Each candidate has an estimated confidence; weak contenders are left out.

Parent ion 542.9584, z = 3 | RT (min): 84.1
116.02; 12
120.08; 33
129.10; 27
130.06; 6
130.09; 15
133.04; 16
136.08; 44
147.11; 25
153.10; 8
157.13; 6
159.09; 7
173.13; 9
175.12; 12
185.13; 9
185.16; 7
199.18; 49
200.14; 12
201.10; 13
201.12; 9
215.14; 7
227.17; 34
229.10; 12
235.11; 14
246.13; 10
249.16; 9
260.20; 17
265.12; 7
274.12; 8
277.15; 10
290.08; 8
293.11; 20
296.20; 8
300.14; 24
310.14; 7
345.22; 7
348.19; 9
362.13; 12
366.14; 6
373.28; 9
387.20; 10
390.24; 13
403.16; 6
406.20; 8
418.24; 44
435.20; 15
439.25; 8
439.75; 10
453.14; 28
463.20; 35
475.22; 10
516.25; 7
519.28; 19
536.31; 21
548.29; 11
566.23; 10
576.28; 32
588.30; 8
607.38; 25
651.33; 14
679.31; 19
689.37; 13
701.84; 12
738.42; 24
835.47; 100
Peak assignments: y1 +K 147.11; y2 +I 260.20; y3 +I 373.28; y5 +AY 607.38; y6 +M 738.42; y7 +P 835.47; y7 2+ 418.24; b2 +LL 227.17; b3 +Y 390.24; b4 +E 519.28; b5 +C[+57.0215] 679.31; y1-H2O 129.10; y1-NH3 130.09; a2 199.18; int. PM-CO 201.10; int. PM 229.10; int. AY 235.11; int. C[+57.0215]I-CO 246.13; int. LY-CO 249.16; int. YE-CO 265.12; int. C[+57.0215]I 274.12; int. LY 277.15; int. EC[+57.0215] 290.08; int. YE 293.11; int. PMA 300.14; int. AYI 348.19; int. EC[+57.0215]I 403.16; int. LYE 406.20; int. YEC[+57.0215] 453.14; int. PMAY 463.20; int. LYEC[+57.0215] 566.23; int. PMAYI 576.28; int. PMAYII 689.37; Imm-C(cam) 133.04; Imm-Y 136.08
Top candidate: LLYEC[+57.0215]IPMAYIIK, almost certain, 99%
PTMs: carbamidomethylation on C5
Calculated mass: 1625.8561 Da
Explained intensity: 71%
Protein: Fructose-1,6-bisphosphatase isozyme 2 (100114529, A0A7M7IPB6)
Location: 280-292
Protein's organism: Nasonia vitripennis

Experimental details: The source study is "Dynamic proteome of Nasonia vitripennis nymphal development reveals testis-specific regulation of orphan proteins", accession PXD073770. The sample was obtained from Nasonia vitripennis. Digestion: trypsin. The instrument used was Q Exactive HF.